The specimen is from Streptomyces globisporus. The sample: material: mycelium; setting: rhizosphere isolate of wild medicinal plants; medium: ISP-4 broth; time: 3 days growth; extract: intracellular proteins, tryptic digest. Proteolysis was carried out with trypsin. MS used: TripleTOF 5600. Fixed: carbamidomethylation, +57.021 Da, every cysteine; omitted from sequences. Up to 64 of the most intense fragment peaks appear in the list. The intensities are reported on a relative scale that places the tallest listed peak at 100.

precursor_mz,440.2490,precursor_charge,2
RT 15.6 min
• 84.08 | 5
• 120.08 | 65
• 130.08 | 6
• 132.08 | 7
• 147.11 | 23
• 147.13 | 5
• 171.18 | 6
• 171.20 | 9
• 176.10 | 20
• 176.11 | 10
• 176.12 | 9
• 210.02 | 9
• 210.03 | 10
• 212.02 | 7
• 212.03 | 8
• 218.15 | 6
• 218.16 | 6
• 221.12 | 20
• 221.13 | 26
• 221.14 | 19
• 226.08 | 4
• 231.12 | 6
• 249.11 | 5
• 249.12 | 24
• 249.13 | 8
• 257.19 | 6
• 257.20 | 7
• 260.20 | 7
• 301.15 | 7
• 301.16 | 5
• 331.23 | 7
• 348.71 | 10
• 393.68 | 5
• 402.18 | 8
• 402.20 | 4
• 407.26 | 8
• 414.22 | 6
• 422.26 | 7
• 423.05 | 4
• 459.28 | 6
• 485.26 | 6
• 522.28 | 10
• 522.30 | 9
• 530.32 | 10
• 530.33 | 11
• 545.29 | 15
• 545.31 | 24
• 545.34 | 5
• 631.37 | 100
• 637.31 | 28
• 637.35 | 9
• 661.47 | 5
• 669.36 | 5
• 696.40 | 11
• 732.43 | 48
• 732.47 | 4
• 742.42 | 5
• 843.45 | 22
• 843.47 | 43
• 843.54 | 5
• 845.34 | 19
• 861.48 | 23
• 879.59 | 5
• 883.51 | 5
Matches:
1. FTTAQLAK [high, 99%]
Modifications: none | Elemental formula: C40H66N10O12 | Monoisotopic mass: 878.4862 Da | Precursor mass error: -3.1 ppm | Neutral mass: 878.483 Da | Order not shown by the fragments: A4-Q5
Explained peaks: imm(F) 120.08, y1-NH3+ 130.08, y1+ 147.11, y2+ 218.15, a2+ 221.13, b2-H2O+ 231.12, b2+ 249.12, internal TAQ 301.15, y3+ 331.23, y5+ 530.33, y6+ 631.37, y7+ 732.43